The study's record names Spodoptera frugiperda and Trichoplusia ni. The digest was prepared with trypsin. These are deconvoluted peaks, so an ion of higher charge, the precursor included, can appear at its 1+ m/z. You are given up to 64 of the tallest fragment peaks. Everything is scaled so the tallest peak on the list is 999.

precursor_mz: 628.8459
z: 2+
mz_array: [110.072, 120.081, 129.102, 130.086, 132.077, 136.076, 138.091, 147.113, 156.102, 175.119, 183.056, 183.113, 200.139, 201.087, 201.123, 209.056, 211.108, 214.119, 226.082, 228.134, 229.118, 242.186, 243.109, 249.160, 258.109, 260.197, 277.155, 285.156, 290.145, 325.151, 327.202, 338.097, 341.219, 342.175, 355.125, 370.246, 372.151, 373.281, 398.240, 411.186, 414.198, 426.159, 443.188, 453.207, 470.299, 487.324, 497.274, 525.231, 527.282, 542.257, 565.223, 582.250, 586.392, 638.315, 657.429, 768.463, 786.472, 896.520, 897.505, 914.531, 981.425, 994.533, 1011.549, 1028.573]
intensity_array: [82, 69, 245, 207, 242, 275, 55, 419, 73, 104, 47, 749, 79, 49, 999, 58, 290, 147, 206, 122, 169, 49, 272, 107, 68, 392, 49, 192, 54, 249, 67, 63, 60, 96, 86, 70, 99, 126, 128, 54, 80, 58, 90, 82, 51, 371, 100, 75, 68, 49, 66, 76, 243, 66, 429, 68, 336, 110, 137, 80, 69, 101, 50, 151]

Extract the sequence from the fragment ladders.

At charge 2+, a precursor m/z of 628.8459 gives a neutral mass of 1255.677 Da.

y ions in order from the C-terminus, measured from water plus a proton (19.018):
y1 147.113: +128.095 = K
y2 260.197: +113.084 = L/I
y3 373.281: +113.084 = L/I
y4 487.324: +114.043 = N
y5 586.392: +99.068 = V
y6 657.429: +71.037 = A
y7 786.472: +129.043 = E
y8 914.531: +128.059 = Q
y9 1028.573: +114.042 = N
Last y ion to MH+: 228.11 = maybe D + L/I, or E + V, or M + P; order not shown

So far the sequence reads [228.11]NQEAVNLLK, with masses in place of the unread parts. Read L as L or I.

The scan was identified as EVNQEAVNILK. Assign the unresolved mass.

EV accounts for the 228.11 gap (calc. 228.111).
Its calculated mass is 1255.677 Da, and the precursor gives 1255.677.

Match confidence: very high, 99%
Labelled peaks: {"201.123": "a2", "657.429": "y6", "147.113": "y1", "260.197": "y2", "487.324": "y4", "786.472": "y7", "211.108": "b2-H2O", "243.109": "int(NQ)", "325.151": "b3-H2O", "129.102": "y1-H2O", "586.392": "y5", "130.086": "y1-NH3", "285.156": "int(AVN)", "229.118": "b2", "1028.573": "y9", "214.119": "int(VN)", "897.505": "y8-NH3", "398.240": "int(AVNI)", "373.281": "y3", "228.134": "int(NI)", "896.520": "y8-H2O", "372.151": "int(NQE)", "342.175": "int(VNQ)", "443.188": "int(NQEA)", "453.207": "b4-H2O", "414.198": "int(EAVN)", "914.531": "y8", "200.139": "int(NI-CO)", "582.250": "b5-H2O", "768.463": "y7-H2O", "258.109": "int(QE)", "327.202": "int(VNI)", "341.219": "int(NIL)", "470.299": "y4-NH3", "1011.549": "y9-NH3", "242.186": "y2-H2O", "201.087": "int(EA)"}